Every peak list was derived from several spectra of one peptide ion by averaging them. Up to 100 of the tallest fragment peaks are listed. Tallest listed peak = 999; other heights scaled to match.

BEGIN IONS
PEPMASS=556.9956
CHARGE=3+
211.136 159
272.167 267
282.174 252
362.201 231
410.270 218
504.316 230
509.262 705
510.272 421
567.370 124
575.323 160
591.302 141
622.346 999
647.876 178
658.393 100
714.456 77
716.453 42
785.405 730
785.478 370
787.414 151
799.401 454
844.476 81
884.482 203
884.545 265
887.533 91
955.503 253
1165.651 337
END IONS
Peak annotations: 362.201: y3, 509.262: y4, 622.346: y5, 785.405: y6, 884.482: y7, 955.503: y8, 1165.651: y10, 504.316: b4, 714.456: b6, 785.478: b7, 884.545: b8, 282.174: internal-PLA, 410.270: internal-KPLA, 510.272: y4 isotope
Top hit: LVYKPLAVYLFNTK
Estimated confidence: near certain
Other possibilities: none close
Modified residues: none
Calculated mass: 1667.9651 Da
Matched intensity: 73%
Bond coverage: 7 of 13
Order not fixed by the main ion series: L1-K4, P5-L6, N12-K14

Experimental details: The biological material was derived from Zea mays. Tandem mass spectra were obtained by CID.